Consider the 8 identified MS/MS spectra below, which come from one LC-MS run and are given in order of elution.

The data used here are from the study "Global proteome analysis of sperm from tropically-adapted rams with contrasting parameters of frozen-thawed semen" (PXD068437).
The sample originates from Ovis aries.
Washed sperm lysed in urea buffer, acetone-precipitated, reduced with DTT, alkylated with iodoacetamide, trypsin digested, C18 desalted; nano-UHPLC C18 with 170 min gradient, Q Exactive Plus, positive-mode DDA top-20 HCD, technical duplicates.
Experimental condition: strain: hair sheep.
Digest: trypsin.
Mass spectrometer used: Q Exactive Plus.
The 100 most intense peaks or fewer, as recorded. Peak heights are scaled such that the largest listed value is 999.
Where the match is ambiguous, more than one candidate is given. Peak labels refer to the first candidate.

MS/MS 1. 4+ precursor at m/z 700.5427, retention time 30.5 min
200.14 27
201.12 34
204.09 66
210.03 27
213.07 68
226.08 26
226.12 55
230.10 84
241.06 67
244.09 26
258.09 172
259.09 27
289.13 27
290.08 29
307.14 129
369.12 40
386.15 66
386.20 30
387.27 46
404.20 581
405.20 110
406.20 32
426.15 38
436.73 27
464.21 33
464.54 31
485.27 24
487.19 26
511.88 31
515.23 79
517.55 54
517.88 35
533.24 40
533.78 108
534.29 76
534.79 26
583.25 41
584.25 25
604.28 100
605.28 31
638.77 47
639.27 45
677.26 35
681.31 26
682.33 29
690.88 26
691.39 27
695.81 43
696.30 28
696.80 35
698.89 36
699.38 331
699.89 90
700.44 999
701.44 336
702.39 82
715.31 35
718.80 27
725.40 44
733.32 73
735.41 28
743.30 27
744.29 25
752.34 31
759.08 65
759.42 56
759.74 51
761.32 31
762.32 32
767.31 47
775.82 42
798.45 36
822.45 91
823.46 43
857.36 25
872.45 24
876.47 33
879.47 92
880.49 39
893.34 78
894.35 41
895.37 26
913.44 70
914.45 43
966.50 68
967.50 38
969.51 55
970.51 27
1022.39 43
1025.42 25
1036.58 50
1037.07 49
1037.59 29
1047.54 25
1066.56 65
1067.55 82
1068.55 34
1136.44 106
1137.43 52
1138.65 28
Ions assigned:
m/z 226.08: int. NE-H2O
m/z 226.12: int. PQ
m/z 230.10: a2
m/z 244.09: int. NE
m/z 258.09: b2
m/z 259.09: b2 iso1
m/z 289.13: y2-H2O
m/z 290.08: int. EC(cam)
m/z 307.14: y2
m/z 369.12: b3-NH3
m/z 386.15: b3
m/z 404.20: y3
m/z 405.20: y3 iso1
m/z 426.15: b4-NH3
m/z 515.23: y4-H2O
m/z 517.55: b13³⁺
m/z 517.88: b13³⁺ iso1
m/z 533.24: y4
m/z 604.28: y5
m/z 605.28: y5 iso1
m/z 696.30: precursor-NH3⁴⁺
m/z 715.31: y6-H2O
m/z 718.80: b12²⁺
m/z 733.32: y6
m/z 743.30: b7-H2O
m/z 744.29: b7-NH3
m/z 767.31: b13-NH3²⁺
m/z 775.82: b13²⁺
m/z 857.36: b8-NH3
m/z 893.34: y7
m/z 894.35: y7 iso1
m/z 1022.39: y8
m/z 1025.42: b17-NH3²⁺
m/z 1136.44: y9
m/z 1137.43: y9 iso1
Suggested sequence: C(cam)PQGFNGIHC(cam)QHNINEC(cam)EAEPC(cam)K
How sure: high
Alternatives: -

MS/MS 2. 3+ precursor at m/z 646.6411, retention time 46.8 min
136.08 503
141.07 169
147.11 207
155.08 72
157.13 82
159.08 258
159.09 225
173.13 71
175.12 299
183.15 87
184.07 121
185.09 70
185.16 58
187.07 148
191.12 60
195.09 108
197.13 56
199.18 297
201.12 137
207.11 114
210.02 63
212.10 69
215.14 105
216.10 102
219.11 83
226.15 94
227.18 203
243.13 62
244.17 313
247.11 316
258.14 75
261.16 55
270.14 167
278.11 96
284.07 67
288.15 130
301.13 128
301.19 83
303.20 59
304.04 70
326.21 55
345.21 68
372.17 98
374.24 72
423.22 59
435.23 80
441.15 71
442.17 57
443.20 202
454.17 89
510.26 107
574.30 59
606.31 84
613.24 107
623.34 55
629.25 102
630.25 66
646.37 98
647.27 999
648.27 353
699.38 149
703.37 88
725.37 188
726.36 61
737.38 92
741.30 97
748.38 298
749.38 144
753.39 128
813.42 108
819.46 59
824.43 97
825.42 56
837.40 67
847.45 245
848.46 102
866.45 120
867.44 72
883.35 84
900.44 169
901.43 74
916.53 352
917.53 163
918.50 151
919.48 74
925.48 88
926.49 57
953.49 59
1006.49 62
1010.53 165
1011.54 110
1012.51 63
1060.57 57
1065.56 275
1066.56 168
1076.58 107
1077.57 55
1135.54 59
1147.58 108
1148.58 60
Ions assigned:
m/z 147.11: y1
m/z 159.08: a2
m/z 187.07: b2
m/z 226.15: y2-H2O
m/z 244.17: y2
m/z 345.21: y3
m/z 574.30: y10²⁺
m/z 606.31: y5
m/z 753.39: y6
m/z 848.46: y7-H2O
m/z 953.49: y8
m/z 1010.53: y9
m/z 1147.58: y10
m/z 1148.58: y10 iso1
Suggested sequence: GETM(ox)DLQHGSLFFNTPK
How sure: high
Alternatives: -

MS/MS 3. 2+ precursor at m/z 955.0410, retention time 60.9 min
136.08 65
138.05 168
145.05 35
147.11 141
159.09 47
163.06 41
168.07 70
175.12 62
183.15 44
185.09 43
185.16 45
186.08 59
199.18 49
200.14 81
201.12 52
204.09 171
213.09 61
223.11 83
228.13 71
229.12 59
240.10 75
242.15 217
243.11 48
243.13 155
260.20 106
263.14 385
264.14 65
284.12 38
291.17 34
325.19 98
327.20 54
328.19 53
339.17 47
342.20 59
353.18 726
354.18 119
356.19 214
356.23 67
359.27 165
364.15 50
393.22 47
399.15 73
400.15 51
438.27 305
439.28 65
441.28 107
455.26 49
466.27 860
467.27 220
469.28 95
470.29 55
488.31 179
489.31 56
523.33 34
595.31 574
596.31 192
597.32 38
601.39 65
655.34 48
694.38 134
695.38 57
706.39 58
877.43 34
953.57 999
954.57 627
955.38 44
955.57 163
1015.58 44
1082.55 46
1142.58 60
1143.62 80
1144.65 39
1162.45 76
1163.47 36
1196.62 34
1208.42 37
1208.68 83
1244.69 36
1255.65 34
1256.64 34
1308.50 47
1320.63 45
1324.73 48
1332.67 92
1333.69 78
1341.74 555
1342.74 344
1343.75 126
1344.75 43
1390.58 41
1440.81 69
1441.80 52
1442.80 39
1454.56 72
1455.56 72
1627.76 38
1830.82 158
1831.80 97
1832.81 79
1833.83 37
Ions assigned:
m/z 147.11: y1
m/z 242.15: b2
m/z 260.20: y2
m/z 339.17: b3-NH3
m/z 356.19: b3
m/z 441.28: a4
m/z 469.28: b4
m/z 1015.58: y9
m/z 1244.69: y12
m/z 1341.74: y13
m/z 1342.74: y13 iso1
m/z 1343.75: y13 iso2
m/z 1344.75: y13 iso3
m/z 1440.81: y14
m/z 1441.80: y14 iso1
m/z 1442.80: y14 iso2
Suggested sequence: LQNIVPTGATNLQEGLIK
How sure: high
Alternatives: -

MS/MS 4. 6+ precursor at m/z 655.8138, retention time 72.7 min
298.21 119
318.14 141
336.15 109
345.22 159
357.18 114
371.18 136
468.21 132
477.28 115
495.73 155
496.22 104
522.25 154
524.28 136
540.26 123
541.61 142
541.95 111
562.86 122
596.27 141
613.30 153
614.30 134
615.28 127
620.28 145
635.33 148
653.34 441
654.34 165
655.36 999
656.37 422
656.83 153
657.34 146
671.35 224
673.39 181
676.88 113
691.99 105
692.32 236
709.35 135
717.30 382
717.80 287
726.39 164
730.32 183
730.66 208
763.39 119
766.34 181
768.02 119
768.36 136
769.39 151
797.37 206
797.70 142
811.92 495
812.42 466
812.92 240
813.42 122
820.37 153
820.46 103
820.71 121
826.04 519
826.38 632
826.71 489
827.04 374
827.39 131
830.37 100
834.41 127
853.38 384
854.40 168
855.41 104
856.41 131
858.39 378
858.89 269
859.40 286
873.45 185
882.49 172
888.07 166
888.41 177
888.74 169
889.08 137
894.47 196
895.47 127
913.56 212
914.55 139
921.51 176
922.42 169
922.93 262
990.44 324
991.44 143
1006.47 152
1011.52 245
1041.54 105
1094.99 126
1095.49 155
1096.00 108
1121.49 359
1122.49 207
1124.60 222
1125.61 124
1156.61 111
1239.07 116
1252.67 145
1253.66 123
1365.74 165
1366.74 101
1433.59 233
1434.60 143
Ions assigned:
m/z 318.14: int. TFS-H2O
m/z 336.15: int. TFS
m/z 357.18: int. NEL
m/z 477.28: y4
m/z 495.73: y8²⁺
m/z 496.22: y8²⁺ iso1
m/z 596.27: b6-NH3
m/z 613.30: b6
m/z 615.28: y16³⁺
m/z 691.99: y18³⁺
m/z 692.32: y18³⁺ iso1
m/z 709.35: b7-NH3
m/z 717.30: y12²⁺
m/z 717.80: y12²⁺ iso1
m/z 726.39: b7
m/z 730.32: y19³⁺
m/z 730.66: y19³⁺ iso1
m/z 766.34: y6
m/z 768.02: y20³⁺
m/z 768.36: y20³⁺ iso1
m/z 826.04: y22³⁺
m/z 826.38: y22³⁺ iso1
m/z 826.71: y22³⁺ iso2
m/z 827.04: y22³⁺ iso3
m/z 853.38: y7
m/z 856.41: b8-NH3
m/z 858.39: y15²⁺
m/z 858.89: y15²⁺ iso1
m/z 859.40: y15²⁺ iso2
m/z 873.45: b8
m/z 888.07: y24³⁺
m/z 888.41: y24³⁺ iso1
m/z 888.74: y24³⁺ iso2
m/z 889.08: y24³⁺ iso3
m/z 922.42: y16²⁺
m/z 922.93: y16²⁺ iso1
m/z 990.44: y8
m/z 991.44: y8 iso1
m/z 1094.99: y19²⁺
m/z 1095.49: y19²⁺ iso1
m/z 1096.00: y19²⁺ iso2
m/z 1433.59: y12
m/z 1434.60: y12 iso1
Suggested sequence: AGLQNELFFTFSVSSLDTEKGPKPC(cam)ADHSC(cam)ESSKR
How sure: high
Alternatives: -
Further peaks fit a co-eluting peptide: LNIPC(cam)LQLEINHTIER [z=3] - y8 1011.52, y9 1124.60, y10 1252.67, y11 1365.74

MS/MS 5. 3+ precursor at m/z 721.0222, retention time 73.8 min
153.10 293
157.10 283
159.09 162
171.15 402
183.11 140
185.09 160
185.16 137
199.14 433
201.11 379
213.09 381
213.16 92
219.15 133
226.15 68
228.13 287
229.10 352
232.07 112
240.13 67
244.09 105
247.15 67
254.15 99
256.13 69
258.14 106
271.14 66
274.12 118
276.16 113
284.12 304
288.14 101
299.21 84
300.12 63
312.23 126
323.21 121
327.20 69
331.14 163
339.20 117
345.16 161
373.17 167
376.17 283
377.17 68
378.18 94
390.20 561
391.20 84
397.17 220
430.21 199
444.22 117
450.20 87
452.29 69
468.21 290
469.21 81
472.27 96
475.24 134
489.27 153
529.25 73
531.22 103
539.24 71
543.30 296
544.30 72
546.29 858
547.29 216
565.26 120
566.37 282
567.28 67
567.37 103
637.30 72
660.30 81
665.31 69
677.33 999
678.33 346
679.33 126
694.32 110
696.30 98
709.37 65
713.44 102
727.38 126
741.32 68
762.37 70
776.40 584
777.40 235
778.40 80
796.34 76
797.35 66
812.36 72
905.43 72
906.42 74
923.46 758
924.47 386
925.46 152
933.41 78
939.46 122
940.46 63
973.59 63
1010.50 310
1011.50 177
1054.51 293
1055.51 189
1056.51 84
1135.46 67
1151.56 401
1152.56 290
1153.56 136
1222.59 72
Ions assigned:
m/z 157.10: int. GV
m/z 171.15: a2
m/z 185.09: int. PS
m/z 185.16: int. VI-CO
m/z 199.14: b2
m/z 201.11: int. PM-CO
m/z 213.09: int. PD
m/z 213.16: int. VI
m/z 219.15: int. FV-CO
m/z 229.10: int. PM
m/z 232.07: int. C(cam)A
m/z 244.09: int. NE
m/z 247.15: int. FV
m/z 256.13: int. APS
m/z 258.14: y2-H2O
m/z 271.14: int. GVN
m/z 274.12: int. IC(cam)
m/z 276.16: y2
m/z 284.12: int. PDA
m/z 288.14: int. VMG
m/z 300.12: int. SPD
m/z 312.23: b3
m/z 345.16: int. IC(cam)A
m/z 373.17: y3-NH3
m/z 376.17: int. PMF
m/z 377.17: int. PMF iso1
m/z 390.20: y3
m/z 391.20: y3 iso1
m/z 397.17: int. PSPD
m/z 468.21: int. PSPDA
m/z 469.21: int. PSPDA iso1
m/z 475.24: int. PMFV
m/z 489.27: y4
m/z 543.30: b5
m/z 544.30: b5 iso1
m/z 546.29: y5
m/z 547.29: y5 iso1
m/z 565.26: int. PSPDAP
m/z 567.28: y10-H2O²⁺
m/z 660.30: y6-NH3
m/z 677.33: y6
m/z 678.33: y6 iso1
m/z 679.33: y6 iso2
m/z 709.37: b7-H2O
m/z 727.38: b7
m/z 776.40: y7
m/z 777.40: y7 iso1
m/z 778.40: y7 iso2
m/z 923.46: y8
m/z 924.47: y8 iso1
m/z 925.46: y8 iso2
m/z 939.46: b9
m/z 940.46: b9 iso1
m/z 1010.50: b10
m/z 1011.50: b10 iso1
m/z 1054.51: y9
m/z 1055.51: y9 iso1
m/z 1056.51: y9 iso2
m/z 1151.56: y10
m/z 1152.56: y10 iso1
m/z 1153.56: y10 iso2
m/z 1222.59: y11
Suggested sequence: VVIC(cam)APSPDAPMFVMGVNEK
How sure: high
Alternatives: -

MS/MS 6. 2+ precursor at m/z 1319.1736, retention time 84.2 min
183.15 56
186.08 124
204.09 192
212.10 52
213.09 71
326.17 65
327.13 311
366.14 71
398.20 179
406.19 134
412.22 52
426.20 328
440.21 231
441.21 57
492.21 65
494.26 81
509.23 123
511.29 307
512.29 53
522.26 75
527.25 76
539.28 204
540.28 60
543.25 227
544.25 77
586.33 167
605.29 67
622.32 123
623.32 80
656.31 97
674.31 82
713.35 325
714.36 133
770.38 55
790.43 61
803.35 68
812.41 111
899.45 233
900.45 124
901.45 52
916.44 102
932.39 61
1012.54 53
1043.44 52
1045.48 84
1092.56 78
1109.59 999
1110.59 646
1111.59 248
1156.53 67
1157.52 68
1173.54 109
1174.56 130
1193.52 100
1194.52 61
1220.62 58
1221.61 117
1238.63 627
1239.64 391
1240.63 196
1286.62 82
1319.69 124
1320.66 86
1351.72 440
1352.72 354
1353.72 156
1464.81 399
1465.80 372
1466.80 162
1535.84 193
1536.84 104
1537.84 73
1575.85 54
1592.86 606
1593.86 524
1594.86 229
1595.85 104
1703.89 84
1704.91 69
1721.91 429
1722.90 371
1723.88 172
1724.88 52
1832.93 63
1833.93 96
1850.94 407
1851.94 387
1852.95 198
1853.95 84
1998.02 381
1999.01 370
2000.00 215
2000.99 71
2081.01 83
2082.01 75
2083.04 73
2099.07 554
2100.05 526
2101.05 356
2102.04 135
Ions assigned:
m/z 183.15: a2
m/z 213.09: int. PD
m/z 326.17: b3
m/z 327.13: int. PDN
m/z 406.19: y3
m/z 412.22: a4
m/z 426.20: int. PDNV
m/z 440.21: b4
m/z 511.29: a5
m/z 512.29: a5 iso1
m/z 522.26: b5-NH3
m/z 527.25: int. PDNVT
m/z 539.28: b5
m/z 543.25: y4
m/z 544.25: y4 iso1
m/z 622.32: b6-H2O
m/z 674.31: int. PDNVTF
m/z 713.35: y6
m/z 714.36: y6 iso1
m/z 770.38: b7-NH3
m/z 812.41: y7
m/z 899.45: y8
m/z 916.44: b8
m/z 1012.54: y9
m/z 1045.48: b9
m/z 1092.56: y10-NH3
m/z 1109.59: y10
m/z 1110.59: y10 iso1
m/z 1111.59: y10 iso2
m/z 1156.53: b11-NH3
m/z 1157.52: b11-NH3 iso1
m/z 1173.54: b11
m/z 1220.62: y11-H2O
m/z 1221.61: y11-NH3
m/z 1238.63: y11
m/z 1239.64: y11 iso1
m/z 1286.62: b12
m/z 1351.72: y12
m/z 1352.72: y12 iso1
m/z 1353.72: y12 iso2
m/z 1464.81: y13
m/z 1535.84: y14
m/z 1536.84: y14 iso1
m/z 1537.84: y14 iso2
m/z 1575.85: y15-NH3
m/z 1592.86: y15
m/z 1593.86: y15 iso1
m/z 1594.86: y15 iso2
m/z 1595.85: y15 iso3
m/z 1703.89: y16-H2O
m/z 1704.91: y16-H2O iso1
m/z 1721.91: y16
m/z 1722.90: y16 iso1
m/z 1832.93: y17-H2O
m/z 1833.93: y17-NH3
m/z 1850.94: y17
m/z 1851.94: y17 iso1
m/z 1852.95: y17 iso2
m/z 1853.95: y17 iso3
m/z 1998.02: y18
m/z 1999.01: y18 iso1
m/z 2000.00: y18 iso2
m/z 2000.99: y18 iso3
m/z 2099.07: y19
Suggested sequence: LPDNVTFEEGALIEPLSVGIHAC(cam)R
How sure: high
Alternatives: -

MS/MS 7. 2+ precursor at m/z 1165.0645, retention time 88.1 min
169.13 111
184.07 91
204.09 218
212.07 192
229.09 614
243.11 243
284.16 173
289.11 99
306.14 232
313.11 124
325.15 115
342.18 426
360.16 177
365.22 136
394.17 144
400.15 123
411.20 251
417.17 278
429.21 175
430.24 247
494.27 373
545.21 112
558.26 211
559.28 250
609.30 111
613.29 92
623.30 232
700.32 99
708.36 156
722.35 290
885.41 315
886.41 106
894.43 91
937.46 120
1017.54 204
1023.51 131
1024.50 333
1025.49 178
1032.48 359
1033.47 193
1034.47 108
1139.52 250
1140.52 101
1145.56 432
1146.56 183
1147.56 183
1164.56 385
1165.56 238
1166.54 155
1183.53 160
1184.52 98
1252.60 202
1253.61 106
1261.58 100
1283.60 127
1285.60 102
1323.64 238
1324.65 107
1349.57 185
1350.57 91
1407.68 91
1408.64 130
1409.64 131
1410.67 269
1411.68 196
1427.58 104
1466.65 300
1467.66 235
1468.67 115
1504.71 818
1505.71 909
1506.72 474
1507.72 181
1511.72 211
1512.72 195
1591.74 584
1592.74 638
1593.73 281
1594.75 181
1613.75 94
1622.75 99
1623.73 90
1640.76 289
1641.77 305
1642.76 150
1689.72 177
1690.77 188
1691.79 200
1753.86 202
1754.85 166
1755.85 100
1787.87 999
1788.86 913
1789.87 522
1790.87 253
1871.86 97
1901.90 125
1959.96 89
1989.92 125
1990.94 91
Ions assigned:
m/z 212.07: b2-NH3
m/z 229.09: b2
m/z 325.15: b3-NH3
m/z 342.18: b3
m/z 365.22: y3
m/z 411.20: b4-H2O
m/z 429.21: b4
m/z 494.27: y4
m/z 558.26: b5-H2O
m/z 623.30: y5
m/z 937.46: y8
m/z 1024.50: y9
m/z 1139.52: y10
m/z 1140.52: y10 iso1
m/z 1252.60: y11
m/z 1253.61: y11 iso1
m/z 1323.64: y12
m/z 1410.67: y13
m/z 1411.68: y13 iso1
m/z 1511.72: y14
m/z 1512.72: y14 iso1
m/z 1622.75: y15-H2O
m/z 1640.76: y15
m/z 1641.77: y15 iso1
m/z 1753.86: y16
m/z 1754.85: y16 iso1
m/z 1755.85: y16 iso2
Suggested sequence: NNLSFIETSALDSTNVEEAFK
How sure: high
Alternatives: -

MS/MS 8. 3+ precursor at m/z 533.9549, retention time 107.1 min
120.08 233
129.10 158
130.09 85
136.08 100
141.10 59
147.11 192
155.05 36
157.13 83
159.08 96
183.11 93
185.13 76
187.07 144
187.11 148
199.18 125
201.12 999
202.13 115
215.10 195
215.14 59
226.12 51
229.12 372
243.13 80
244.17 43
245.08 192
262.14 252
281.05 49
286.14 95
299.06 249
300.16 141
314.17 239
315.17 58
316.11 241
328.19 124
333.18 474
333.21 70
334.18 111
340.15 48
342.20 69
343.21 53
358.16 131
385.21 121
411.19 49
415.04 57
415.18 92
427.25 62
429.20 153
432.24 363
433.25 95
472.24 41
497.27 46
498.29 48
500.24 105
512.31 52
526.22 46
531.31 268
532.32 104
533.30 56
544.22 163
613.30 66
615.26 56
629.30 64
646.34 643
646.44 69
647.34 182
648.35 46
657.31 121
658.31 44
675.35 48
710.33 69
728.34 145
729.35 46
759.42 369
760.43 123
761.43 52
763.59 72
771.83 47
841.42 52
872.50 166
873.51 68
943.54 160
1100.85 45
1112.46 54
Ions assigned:
m/z 129.10: y1-H2O
m/z 130.09: y1-NH3
m/z 147.11: y1
m/z 157.13: int. LA-CO
m/z 159.08: int. AD-CO
m/z 185.13: int. LA
m/z 187.07: int. AD
m/z 187.11: int. DV-CO
m/z 201.12: a2
m/z 202.13: a2 iso1
m/z 215.10: int. DV
m/z 215.14: int. EL-CO
m/z 229.12: b2
m/z 243.13: int. EL
m/z 245.08: int. DE
m/z 262.14: y2
m/z 286.14: int. VAD
m/z 300.16: b3
m/z 314.17: int. ELA
m/z 315.17: y3-H2O
m/z 316.11: int. ADE
m/z 328.19: int. IDV
m/z 333.18: y3
m/z 334.18: y3 iso1
m/z 340.15: int. DEL-H2O
m/z 342.20: int. LID
m/z 358.16: int. DEL
m/z 385.21: int. DVVA
m/z 415.18: b4
m/z 427.25: int. ELAL
m/z 429.20: int. LADE
m/z 432.24: y4
m/z 433.25: y4 iso1
m/z 526.22: b5-H2O
m/z 531.31: y5
m/z 532.32: y5 iso1
m/z 544.22: b5
m/z 629.30: y6-NH3
m/z 646.34: y6
m/z 647.34: y6 iso1
m/z 648.35: y6 iso2
m/z 657.31: b6
m/z 658.31: b6 iso1
m/z 710.33: b7-H2O
m/z 728.34: b7
m/z 729.35: b7 iso1
m/z 759.42: y7
m/z 760.43: y7 iso1
m/z 761.43: y7 iso2
m/z 841.42: b8
m/z 872.50: y8
m/z 873.51: y8 iso1
m/z 943.54: y9
Suggested sequence: DLADELALIDVVADK
How sure: high
Alternatives: -